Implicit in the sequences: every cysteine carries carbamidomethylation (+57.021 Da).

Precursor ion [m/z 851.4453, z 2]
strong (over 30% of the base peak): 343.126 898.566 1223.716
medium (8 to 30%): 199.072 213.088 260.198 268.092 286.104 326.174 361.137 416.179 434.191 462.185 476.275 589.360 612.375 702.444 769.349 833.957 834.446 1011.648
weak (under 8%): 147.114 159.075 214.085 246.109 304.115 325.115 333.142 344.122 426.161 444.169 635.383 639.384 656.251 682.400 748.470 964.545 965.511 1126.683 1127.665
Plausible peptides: {"SSLLRETESKSSSYK": "25%", "something unlisted": "75%"}
Labelled peaks:
  147.114 y1

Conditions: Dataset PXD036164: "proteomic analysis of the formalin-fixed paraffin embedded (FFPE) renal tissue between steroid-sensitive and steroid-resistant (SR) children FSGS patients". Organism(s): Homo sapiens. FFPE sections deparaffinized (xylene, ethanol series), lysed/reduced/alkylated at 99°C, trypsin digested, C18 desalted; EASY-nLC 1200 C18 75 min gradient on Q Exactive HF-X, DDA, HCD. Experimental condition: material: kidney biopsy, formalin-fixed paraffin-embedded; clinical group: focal segmental glomerulosclerosis (children). Proteolysis was carried out with trypsin. The method of fragmentation was HCD.